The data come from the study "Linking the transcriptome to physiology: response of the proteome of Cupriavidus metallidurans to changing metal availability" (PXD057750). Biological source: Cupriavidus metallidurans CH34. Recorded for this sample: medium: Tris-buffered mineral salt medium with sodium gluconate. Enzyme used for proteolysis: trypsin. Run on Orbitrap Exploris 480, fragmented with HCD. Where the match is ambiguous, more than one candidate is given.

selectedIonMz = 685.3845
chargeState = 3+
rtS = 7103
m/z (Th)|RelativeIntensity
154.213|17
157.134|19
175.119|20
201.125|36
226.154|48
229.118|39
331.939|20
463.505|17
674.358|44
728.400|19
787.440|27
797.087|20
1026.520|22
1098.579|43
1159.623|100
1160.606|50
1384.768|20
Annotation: 1159.623 = y(10), 226.154 = internal PK, 674.358 = y(6), 229.118 = b(2), 201.125 = a(2), 787.440 = y(7), 1384.768 = y(12), 175.119 = y(1)
Sequence: LDLSQLPKPFQINAVNTR
How sure: 90%
Precursor neutral mass: 2053.132 Da
Order taken from the database: L1-D2, L3-L6, P7-K8, P9-Q11, N13-T17